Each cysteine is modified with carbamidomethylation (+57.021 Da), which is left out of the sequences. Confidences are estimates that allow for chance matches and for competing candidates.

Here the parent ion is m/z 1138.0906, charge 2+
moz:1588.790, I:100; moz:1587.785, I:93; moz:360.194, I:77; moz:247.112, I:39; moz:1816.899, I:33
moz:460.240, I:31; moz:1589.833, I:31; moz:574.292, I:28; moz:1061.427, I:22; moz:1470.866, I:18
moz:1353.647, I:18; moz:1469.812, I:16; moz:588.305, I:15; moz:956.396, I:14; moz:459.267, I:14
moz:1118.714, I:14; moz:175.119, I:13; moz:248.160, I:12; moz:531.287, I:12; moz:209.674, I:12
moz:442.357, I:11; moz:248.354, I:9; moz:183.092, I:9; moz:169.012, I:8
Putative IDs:
  M[Oxidation]VLVDLPGVIN[Deamidated]TVTSGMAPDTK | 70%
Neutral mass: 2274.167 Da
Marked peaks: 1588.790 (y16), 360.194 (b3), 247.112 (b2), 1816.899 (y18), 460.240 (y4), 574.292 (b5), 1469.812 (b14), 459.267 (b4), 248.160 (y2)

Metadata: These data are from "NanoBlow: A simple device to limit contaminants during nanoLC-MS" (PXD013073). The sample comes from Mus musculus. Recorded for this sample: material: brain tryptic digest; dose: 100 ng peptide injected. Enzyme: trypsin. The mass spectrometer used was Q Exactive, with HCD as the fragmentation method.